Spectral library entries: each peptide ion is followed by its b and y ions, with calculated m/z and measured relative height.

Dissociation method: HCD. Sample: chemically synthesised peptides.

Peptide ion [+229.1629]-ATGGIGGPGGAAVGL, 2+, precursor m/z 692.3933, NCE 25
• 189.123 → 222 y2
• 288.192 → 388 y3
• 359.229 → 111 y4
• 516.298 → 55 b4
• 629.382 → 666 b5
• 641.362 → 166 y8
• 686.403 → 500 b6
• 698.383 → 55 y9
• 743.425 → 999 b7
• 755.405 → 55 y10
• 897.499 → 166 b9
• 954.521 → 166 b10
• 1025.558 → 388 b11
• 1096.595 → 888 b12

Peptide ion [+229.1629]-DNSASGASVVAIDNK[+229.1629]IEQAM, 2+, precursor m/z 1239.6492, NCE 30
• 345.197 → 350 b1
• 459.240 → 110 b2
• 546.272 → 160 b3
• 617.309 → 310 b4
• 704.341 → 260 b5
• 761.363 → 130 b6
• 832.400 → 310 b7
• 919.432 → 220 b8
• 944.512 → 470 b15^2+
• 948.539 → 90 y6
• 1001.055 → 759 b16^2+
• 1018.500 → 350 b9
• 1062.582 → 759 y7
• 1065.576 → 799 b17^2+
• 1117.569 → 500 b10
• 1129.605 → 839 b18^2+
• 1165.124 → 999 b19^2+
• 1177.608 → 380 y8
• 1188.606 → 270 b11
• 1290.693 → 180 y9
• 1301.690 → 290 b12
• 1361.730 → 370 y10
• 1416.717 → 480 b13
• 1460.798 → 210 y11
• 1559.866 → 50 y12
• 1646.898 → 120 y13
• 1717.936 → 20 y14
• 1774.957 → 60 y15
• 1861.989 → 60 y16

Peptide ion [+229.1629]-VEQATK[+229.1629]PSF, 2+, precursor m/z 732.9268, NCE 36
• 253.118 → 20 y2
• 329.239 → 350 b1
• 350.171 → 90 y3
• 458.281 → 380 b2
• 558.345 → 999 b6^2+
• 586.340 → 320 b3
• 606.871 → 30 b7^2+
• 650.387 → 200 b8^2+
• 657.377 → 300 b4
• 707.429 → 240 y4
• 758.425 → 300 b5
• 808.477 → 240 y5
• 879.514 → 210 y6
• 1007.572 → 200 y7
• 1115.682 → 50 b6
• 1136.615 → 350 y8

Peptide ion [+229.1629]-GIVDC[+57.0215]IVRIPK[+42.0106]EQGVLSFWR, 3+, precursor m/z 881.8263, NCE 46
• 175.119 → 789 y1
• 287.192 → 500 b1
• 361.198 → 140 y2
• 400.276 → 509 b2
• 499.344 → 310 b3
• 508.267 → 100 y3
• 571.831 → 170 b8^2+
• 595.299 → 90 y4
• 614.371 → 999 b4
• 628.373 → 100 b9^2+
• 774.402 → 519 b5
• 826.474 → 120 b12^2+
• 864.473 → 110 y7
• 887.486 → 200 b6
• 890.503 → 90 b13^2+
• 919.014 → 150 b14^2+
• 968.548 → 170 b15^2+
• 986.554 → 130 b7
• 992.531 → 150 y8
• 1015.554 → 90 y16^2+
• 1388.732 → 240 y11

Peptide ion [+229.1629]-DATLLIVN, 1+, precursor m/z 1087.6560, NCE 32
• 345.197 → 70 b1
• 416.234 → 70 b2
• 517.282 → 310 b3
• 630.366 → 649 b4
• 743.450 → 999 b5
• 856.534 → 589 b6
• 955.603 → 200 b7

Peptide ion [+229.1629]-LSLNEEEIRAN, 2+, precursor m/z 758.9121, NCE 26
• 204.098 → 50 y2
• 343.254 → 340 b1
• 360.199 → 40 y3
• 430.286 → 140 b2
• 473.283 → 619 y4
• 543.370 → 100 b3
• 602.326 → 160 y5
• 657.367 → 460 b9^2+
• 692.885 → 490 b10^2+
• 731.368 → 210 y6
• 786.456 → 330 b5
• 860.411 → 80 y7
• 915.498 → 300 b6
• 974.454 → 160 y8
• 1044.541 → 999 b7
• 1087.538 → 90 y9
• 1174.570 → 619 y10

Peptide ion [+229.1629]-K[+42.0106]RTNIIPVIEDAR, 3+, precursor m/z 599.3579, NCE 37
• 175.119 → 220 y1
• 246.156 → 999 y2
• 361.183 → 50 y3
• 386.237 → 160 b4^2+
• 400.219 → 30 y7^2+
• 400.276 → 70 b1
• 442.779 → 240 b5^2+
• 490.226 → 30 y4
• 499.321 → 280 b6^2+
• 547.848 → 120 b7^2+
• 597.382 → 230 b8^2+
• 603.310 → 70 y5
• 653.924 → 70 b9^2+
• 702.378 → 30 y6
• 718.445 → 50 b10^2+
• 771.467 → 30 b4
• 775.959 → 250 b11^2+
• 799.431 → 460 y7
• 884.552 → 70 b5
• 912.515 → 20 y8
• 997.636 → 70 b6

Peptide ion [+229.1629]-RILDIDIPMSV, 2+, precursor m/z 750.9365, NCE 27
• 205.118 → 130 y2
• 433.212 → 999 y4
• 478.292 → 609 b6^2+
• 534.834 → 539 b7^2+
• 546.296 → 190 y5
• 583.361 → 330 b8^2+
• 648.881 → 470 b9^2+
• 692.397 → 629 b10^2+
• 727.466 → 240 b4
• 955.577 → 509 b6
• 1068.661 → 749 b7

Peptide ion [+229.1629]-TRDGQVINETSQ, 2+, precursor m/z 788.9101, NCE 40
• 147.076 → 949 y1
• 234.108 → 559 y2
• 443.751 → 490 b6^2+
• 500.293 → 470 b7^2+
• 557.314 → 999 b8^2+
• 602.346 → 160 b3
• 621.836 → 330 b9^2+
• 659.367 → 140 b4
• 787.426 → 360 b5
• 886.494 → 440 b6
• 999.578 → 230 b7

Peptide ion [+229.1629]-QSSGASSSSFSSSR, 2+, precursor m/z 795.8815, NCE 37
• 175.119 → 599 y1
• 358.229 → 899 b1
• 436.215 → 160 y4
• 445.261 → 360 b2
• 532.293 → 210 b3
• 589.314 → 210 b4
• 660.351 → 300 b5
• 670.315 → 170 y6
• 747.383 → 210 b6
• 834.415 → 260 b7
• 844.380 → 140 y8
• 931.412 → 200 y9
• 1008.480 → 230 b9
• 1059.470 → 370 y11
• 1146.502 → 420 y12
• 1155.548 → 170 b10
• 1233.534 → 999 y13

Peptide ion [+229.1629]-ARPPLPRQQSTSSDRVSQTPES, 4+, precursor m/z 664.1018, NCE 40
• 106.050 → 459 y1
• 229.158 → 378 b2^2+
• 235.092 → 135 y2
• 301.207 → 81 b1
• 332.145 → 999 y3
• 339.889 → 108 b7^3+
• 382.575 → 54 b8^3+
• 382.753 → 108 b5^2+
• 425.261 → 27 b9^3+
• 433.193 → 81 y4
• 454.272 → 54 b10^3+
• 457.308 → 351 b2
• 487.954 → 27 b11^3+
• 509.330 → 162 b7^2+
• 516.965 → 54 b12^3+
• 545.976 → 54 b13^3+
• 573.359 → 81 b8^2+
• 584.318 → 513 b14^3+
• 636.352 → 189 b15^3+
• 669.375 → 81 b16^3+
• 698.385 → 324 b17^3+
• 741.071 → 567 b18^3+
• 774.754 → 540 b19^3+
• 850.119 → 135 b21^3+
• 875.974 → 270 b14^2+
• 903.453 → 81 y8
• 1099.046 → 81 y20^2+

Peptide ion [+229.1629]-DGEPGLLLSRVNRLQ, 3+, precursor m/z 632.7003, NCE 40
• 147.076 → 220 y1
• 260.160 → 90 y2
• 345.197 → 200 b1
• 393.241 → 10 y6^2+
• 402.219 → 120 b2
• 416.262 → 50 y3
• 436.757 → 40 y7^2+
• 493.299 → 30 y8^2+
• 530.305 → 100 y4
• 531.261 → 849 b3
• 549.841 → 30 y9^2+
• 606.383 → 20 y10^2+
• 628.314 → 40 b4
• 629.373 → 170 y5
• 634.364 → 90 b10^2+
• 683.420 → 509 y12^2+
• 685.335 → 999 b5
• 740.920 → 80 b12^2+
• 747.941 → 10 y13^2+
• 776.452 → 350 y14^2+
• 785.474 → 10 y6
• 798.419 → 589 b6
• 872.506 → 40 y7
• 911.504 → 180 b7
• 985.590 → 20 y8
• 1024.588 → 20 b8
• 1098.674 → 10 y9
• 1365.833 → 10 y12

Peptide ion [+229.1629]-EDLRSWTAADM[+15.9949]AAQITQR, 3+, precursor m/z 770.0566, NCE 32
• 175.119 → 285 y1
• 359.213 → 71 b1
• 404.225 → 143 y3
• 474.240 → 928 b2
• 517.309 → 71 y4
• 594.814 → 71 b8^2+
• 630.333 → 143 b9^2+
• 645.368 → 143 y5
• 687.846 → 999 b10^2+
• 716.405 → 143 y6
• 761.364 → 143 b11^2+
• 787.442 → 214 y7
• 796.882 → 71 b12^2+
• 832.401 → 71 b13^2+
• 896.430 → 71 b14^2+
• 917.965 → 285 y16^2+
• 934.477 → 71 y8

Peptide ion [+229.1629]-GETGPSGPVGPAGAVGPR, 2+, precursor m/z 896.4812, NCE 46
• 175.119 → 280 y1
• 272.172 → 200 y2
• 287.192 → 619 b1
• 329.193 → 280 y3
• 416.234 → 999 b2
• 428.262 → 160 y4
• 489.280 → 440 y11^2+
• 499.299 → 130 y5
• 517.282 → 500 b3
• 556.320 → 190 y6
• 574.303 → 649 b4
• 627.357 → 50 y7
• 671.356 → 80 b5
• 724.410 → 200 y8
• 753.389 → 10 y17^2+
• 758.388 → 300 b6
• 781.432 → 320 y9
• 815.410 → 729 b7
• 880.500 → 60 y10
• 912.462 → 100 b8
• 977.553 → 170 y11
• 1011.531 → 160 b9
• 1034.574 → 150 y12
• 1068.552 → 180 b10
• 1121.606 → 80 y13
• 1218.659 → 90 y14
• 1236.642 → 20 b12
• 1275.680 → 110 y15
• 1293.664 → 20 b13
• 1376.728 → 50 y16